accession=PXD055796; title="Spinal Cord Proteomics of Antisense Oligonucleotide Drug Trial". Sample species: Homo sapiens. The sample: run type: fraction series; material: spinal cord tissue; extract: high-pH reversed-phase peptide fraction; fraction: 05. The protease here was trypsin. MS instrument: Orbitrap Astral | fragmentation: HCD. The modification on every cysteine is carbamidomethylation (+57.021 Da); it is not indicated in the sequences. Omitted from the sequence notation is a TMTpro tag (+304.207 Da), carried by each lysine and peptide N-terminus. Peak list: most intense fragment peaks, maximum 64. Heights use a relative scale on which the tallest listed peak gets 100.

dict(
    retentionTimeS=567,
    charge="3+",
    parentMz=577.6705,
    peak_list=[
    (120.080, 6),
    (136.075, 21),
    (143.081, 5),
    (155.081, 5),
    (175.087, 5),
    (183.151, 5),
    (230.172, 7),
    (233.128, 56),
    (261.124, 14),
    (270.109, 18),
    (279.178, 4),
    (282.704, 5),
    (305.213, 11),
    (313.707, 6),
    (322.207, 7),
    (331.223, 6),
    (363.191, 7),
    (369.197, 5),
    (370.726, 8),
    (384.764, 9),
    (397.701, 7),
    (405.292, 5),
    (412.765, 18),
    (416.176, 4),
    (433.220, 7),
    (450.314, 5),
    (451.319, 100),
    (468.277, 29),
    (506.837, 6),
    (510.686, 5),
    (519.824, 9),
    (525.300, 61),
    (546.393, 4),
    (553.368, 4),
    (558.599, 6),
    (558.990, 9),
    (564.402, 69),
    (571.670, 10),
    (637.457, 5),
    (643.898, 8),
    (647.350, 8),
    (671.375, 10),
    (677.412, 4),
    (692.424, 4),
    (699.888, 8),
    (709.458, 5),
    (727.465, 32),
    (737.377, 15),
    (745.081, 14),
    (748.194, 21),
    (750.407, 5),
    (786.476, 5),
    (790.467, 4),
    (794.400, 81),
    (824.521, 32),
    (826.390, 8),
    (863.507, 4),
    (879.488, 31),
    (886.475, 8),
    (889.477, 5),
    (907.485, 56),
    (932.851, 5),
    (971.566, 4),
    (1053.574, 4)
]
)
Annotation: 136.075 is Y immonium | 155.081 is internal-GP | 233.128 is internal-PY-CO | 261.124 is internal-PY | 270.109 is internal-GPD | 282.704 is y2++ | 305.213 is tag ion | 412.765 is y4++ | 451.319 is y1 | 468.277 is b1 | 525.300 is b2 | 546.393 is y2-H2O | 564.402 is y2 | 571.670 is precursor-H2O+++ | 709.458 is y3-H2O | 727.465 is y3 | 737.377 is b4 | 794.400 is b5 | 824.521 is y4 | 879.488 is a6 | 889.477 is b6-H2O | 907.485 is b6
Putative peptide: YGPDGLPYLK
Match confidence: confident
Mods: only the fixed ones | Formula: C70[13C]14H129N13[15N]4O21 | Theoretical neutral mass: 1729.9900 Da | Precursor mass error: -0.2 ppm | Share of listed intensity explained: 71% | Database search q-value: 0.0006 | From protein: Fibroblast growth factor receptor 2 (FGFR2, P21802) | Organism: Homo sapiens | Order taken from the database: P3-D4